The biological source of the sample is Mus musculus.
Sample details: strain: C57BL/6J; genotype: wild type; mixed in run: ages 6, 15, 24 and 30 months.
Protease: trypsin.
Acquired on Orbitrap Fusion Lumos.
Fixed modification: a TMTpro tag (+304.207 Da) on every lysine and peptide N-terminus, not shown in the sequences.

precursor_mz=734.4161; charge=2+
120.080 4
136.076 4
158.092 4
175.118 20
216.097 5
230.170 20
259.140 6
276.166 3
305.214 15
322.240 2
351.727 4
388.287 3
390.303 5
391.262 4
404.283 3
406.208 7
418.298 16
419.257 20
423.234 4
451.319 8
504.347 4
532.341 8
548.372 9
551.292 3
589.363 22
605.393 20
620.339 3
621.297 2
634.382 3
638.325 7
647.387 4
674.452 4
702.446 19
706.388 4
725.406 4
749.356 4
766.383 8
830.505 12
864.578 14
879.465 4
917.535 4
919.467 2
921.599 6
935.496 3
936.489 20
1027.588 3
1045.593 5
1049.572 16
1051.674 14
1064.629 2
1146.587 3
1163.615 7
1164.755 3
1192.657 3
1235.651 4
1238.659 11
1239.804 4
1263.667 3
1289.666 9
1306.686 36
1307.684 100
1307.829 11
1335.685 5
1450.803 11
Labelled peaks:
- y1, 175.118
- y2, 276.166
- y3, 423.234
- y4, 551.292
- y5, 638.325
- y6, 766.383
- y7, 879.465
- y8, 936.489
- y9, 1049.572
- b1, 419.257
- b2, 532.341
- b3, 589.363
- b4, 702.446
- b5, 830.505
- b6, 917.535
- b7, 1045.593
- b8, 1192.657
- y1-NH3, 158.092
- y2-NH3, 259.140
- y3-NH3, 406.208
- y5-NH3, 621.297
- y6-NH3, 749.356
- y8-NH3, 919.467
- b7-H2O, 1027.588
- a1, 391.262
- a2, 504.347
- a4, 674.452
- p-H2O++, 725.406
- imm. F, 120.080
- intact tag, 305.214
Peptide: NLGIQSQFTR (very high)
PTMs: only the fixed ones
Elemental formula: C58[13C]7H107N17[15N]2O19
Monoisotopic mass: 1466.8166 Da
Precursor error: +0.7 ppm
Explained intensity: 40%
Cleavages seen: 9 of 9
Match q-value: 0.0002
Protein match: Nucleoprotein TPR (Tpr, F6ZDS4)
Protein positions: 180-189
Species: Mus musculus